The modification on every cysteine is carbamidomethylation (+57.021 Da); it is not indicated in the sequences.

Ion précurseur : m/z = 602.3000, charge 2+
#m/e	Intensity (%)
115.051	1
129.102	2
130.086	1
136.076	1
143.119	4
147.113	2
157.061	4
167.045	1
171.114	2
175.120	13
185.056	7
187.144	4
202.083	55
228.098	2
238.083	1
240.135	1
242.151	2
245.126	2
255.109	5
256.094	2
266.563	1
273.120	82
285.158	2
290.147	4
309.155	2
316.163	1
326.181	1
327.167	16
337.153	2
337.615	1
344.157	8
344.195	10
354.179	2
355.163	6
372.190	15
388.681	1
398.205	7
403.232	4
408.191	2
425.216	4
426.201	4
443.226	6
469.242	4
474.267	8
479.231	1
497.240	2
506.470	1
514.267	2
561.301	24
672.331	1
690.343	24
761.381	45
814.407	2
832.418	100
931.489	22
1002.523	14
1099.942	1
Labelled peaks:
175.12	y1
290.15	y2
403.23	y3
474.27	y4
561.30	y5
690.34	y6
761.38	y7
832.42	y8
931.49	y9
1002.52	y10
202.08	b2
273.12	b3
372.19	b4
443.23	b5
514.27	b6
672.33	y6-H2O
814.41	y8-H2O
185.06	b2-NH3
255.11	b3-H2O
256.09	b3-NH3
354.18	b4-H2O
355.16	b4-NH3
425.22	b5-H2O
426.20	b5-NH3
497.24	b6-NH3
245.13	a3
344.20	a4
143.12	AV-CO internal
171.11	AV internal
242.15	AVA internal
285.16	NAV internal
ID: SNAVAAESALDR
Assignment confidence: 0.90
Molecular formula: C48H82N16O20; Calculated mass: 1202.5891 Da; Mass error: -3.1 ppm; Cleavages seen: 10 of 11; Source protein: Ran-binding protein 6 (RANBP6, O60518); Stretches of unproven order: S1-N2

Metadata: Biological source: Homo sapiens. Dissociation method: HCD.